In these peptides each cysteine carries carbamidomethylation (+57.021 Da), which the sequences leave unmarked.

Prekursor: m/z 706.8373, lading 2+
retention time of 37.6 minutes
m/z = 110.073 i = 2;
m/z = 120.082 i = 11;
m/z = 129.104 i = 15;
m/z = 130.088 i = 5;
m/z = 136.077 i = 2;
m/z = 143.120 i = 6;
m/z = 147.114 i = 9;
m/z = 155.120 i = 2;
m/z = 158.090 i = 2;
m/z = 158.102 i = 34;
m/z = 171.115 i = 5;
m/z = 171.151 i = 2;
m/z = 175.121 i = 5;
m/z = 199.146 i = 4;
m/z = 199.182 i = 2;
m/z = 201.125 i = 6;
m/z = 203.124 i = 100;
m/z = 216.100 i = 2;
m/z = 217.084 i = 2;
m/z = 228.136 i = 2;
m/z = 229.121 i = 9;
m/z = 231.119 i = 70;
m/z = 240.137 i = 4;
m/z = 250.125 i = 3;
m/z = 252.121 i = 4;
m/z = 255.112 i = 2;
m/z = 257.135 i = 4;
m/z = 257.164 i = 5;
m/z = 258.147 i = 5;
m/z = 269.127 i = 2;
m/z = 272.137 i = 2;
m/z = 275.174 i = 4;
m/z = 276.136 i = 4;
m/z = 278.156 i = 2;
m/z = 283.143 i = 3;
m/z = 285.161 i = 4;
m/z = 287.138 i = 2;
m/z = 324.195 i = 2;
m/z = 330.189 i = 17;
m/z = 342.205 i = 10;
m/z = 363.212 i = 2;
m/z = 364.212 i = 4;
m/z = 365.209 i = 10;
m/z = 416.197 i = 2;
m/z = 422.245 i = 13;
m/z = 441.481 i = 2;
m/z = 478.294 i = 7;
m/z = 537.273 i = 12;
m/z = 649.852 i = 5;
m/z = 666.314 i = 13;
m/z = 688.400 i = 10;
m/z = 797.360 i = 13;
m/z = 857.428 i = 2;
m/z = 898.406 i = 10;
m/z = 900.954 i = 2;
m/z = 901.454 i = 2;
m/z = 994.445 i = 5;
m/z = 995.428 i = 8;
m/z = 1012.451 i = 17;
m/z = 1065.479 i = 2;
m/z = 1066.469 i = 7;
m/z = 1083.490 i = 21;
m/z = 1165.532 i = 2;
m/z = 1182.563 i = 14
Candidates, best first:
1. MVVANTMEDFQK 99%
Modified residues: none | Molecular formula: C60H97N15O20S2 | Precursor error: +8.8 ppm | Share of listed intensity explained: 74% | Source protein: Bifunctional glutamate/proline--tRNA ligase (EPRS1, P07814) | Position in protein: 1424-1435 | Measured neutral mass: 1411.660 Da
Matched peaks:
147.114 → y1+
275.174 → y2+
422.245 → y3+
537.273 → y4+
666.314 → y5+
797.360 → y6+
898.406 → y7+
1012.451 → y8+
1083.490 → y9+
1182.563 → y10+
231.119 → b2+
330.189 → b3+
129.104 → y1-H2O+
130.088 → y1-NH3+
257.164 → y2-H2O+
258.147 → y2-NH3+
994.445 → y8-H2O+
995.428 → y8-NH3+
1065.479 → y9-H2O+
1066.469 → y9-NH3+
1165.532 → y10-NH3+
203.124 → a2+
143.120 → VA-CO internal
171.115 → VA internal
171.151 → VV-CO internal
199.146 → VV internal
216.100 → NT internal
269.127 → ANT-H2O internal
276.136 → FQ internal
285.161 → VAN internal
287.138 → ANT internal
120.082 → imm F

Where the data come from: Sampled organism(s): Homo sapiens. Tandem mass spectra were obtained by HCD.